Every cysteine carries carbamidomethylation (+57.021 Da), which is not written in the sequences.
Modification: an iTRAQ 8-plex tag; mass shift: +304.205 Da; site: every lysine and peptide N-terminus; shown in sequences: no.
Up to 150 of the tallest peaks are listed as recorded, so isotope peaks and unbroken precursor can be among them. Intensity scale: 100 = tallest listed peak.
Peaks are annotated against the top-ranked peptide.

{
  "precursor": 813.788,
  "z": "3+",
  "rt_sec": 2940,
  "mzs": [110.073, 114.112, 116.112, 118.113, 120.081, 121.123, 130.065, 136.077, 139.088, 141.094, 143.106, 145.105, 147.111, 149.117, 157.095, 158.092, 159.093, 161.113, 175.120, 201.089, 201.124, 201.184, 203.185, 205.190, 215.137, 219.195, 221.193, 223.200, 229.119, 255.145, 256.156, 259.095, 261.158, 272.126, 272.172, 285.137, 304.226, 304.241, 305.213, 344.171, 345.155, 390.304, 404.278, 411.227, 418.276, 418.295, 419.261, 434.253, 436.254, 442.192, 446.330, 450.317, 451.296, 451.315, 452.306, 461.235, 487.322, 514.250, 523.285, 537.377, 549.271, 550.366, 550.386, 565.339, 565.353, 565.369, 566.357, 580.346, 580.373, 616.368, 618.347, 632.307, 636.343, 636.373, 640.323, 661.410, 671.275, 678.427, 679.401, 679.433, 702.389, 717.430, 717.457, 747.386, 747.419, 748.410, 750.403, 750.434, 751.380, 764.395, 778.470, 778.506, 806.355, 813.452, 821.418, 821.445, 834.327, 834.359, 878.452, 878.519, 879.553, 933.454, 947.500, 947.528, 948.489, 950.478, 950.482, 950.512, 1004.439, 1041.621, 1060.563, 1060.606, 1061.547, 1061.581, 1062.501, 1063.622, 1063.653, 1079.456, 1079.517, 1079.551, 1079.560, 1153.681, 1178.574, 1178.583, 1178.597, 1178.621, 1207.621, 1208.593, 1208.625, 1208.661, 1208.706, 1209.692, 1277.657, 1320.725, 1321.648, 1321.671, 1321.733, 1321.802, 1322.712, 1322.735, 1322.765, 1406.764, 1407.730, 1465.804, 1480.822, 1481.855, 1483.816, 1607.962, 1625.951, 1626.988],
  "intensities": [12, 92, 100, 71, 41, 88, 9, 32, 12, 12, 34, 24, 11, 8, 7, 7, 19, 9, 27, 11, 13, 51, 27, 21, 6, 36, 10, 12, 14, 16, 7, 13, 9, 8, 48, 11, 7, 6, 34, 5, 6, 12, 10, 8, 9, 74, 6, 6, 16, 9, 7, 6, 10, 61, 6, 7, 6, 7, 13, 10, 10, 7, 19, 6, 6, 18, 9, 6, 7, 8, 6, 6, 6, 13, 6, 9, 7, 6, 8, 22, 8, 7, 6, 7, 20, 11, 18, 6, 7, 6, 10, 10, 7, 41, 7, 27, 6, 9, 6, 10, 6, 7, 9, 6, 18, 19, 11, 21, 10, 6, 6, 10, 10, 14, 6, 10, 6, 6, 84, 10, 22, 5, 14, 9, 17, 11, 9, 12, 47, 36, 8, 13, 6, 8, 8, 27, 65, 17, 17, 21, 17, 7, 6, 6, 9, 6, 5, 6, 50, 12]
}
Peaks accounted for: 451.32 = y1 +K, 550.39 = y2 +V, 679.43 = y3 +E, 778.51 = y4 +V, 1063.62 = y7 +GDL, 436.25 = b1 +M, 523.29 = b2 +S, 636.37 = b3 +I, 750.40 = b4 +N, 821.45 = b5 +A, 950.48 = b6 +E, 1079.55 = b7 +E, 1178.60 = b8 +V, 1277.66 = b9 +V, 661.41 = y3-H2O, 618.35 = b3-H2O, 933.45 = b6-NH3, 1062.50 = b7-NH3, 305.21 = intact tag, 114.11 = reporter, 116.11 = reporter, 118.11 = reporter, 121.12 = reporter
Leading candidate: MSINAEEVVVGDLVEVK
Match probability: 99%
Mods: only the fixed ones | Elemental formula: C93[13C]14H183N25[15N]2O34S | Monoisotopic mass: 2438.3552 Da | Share of listed intensity explained: 27% | Neutral mass: 2438.342 Da

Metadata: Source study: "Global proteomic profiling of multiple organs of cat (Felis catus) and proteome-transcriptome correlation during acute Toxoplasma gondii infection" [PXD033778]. Taxonomy: Felis catus. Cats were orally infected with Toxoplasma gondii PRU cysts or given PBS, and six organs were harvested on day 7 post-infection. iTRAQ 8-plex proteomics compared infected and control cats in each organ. Conditions of this sample: time: 7 days post-infection. enzyme=trypsin. The experiment used TripleTOF 5600 as its mass spectrometer.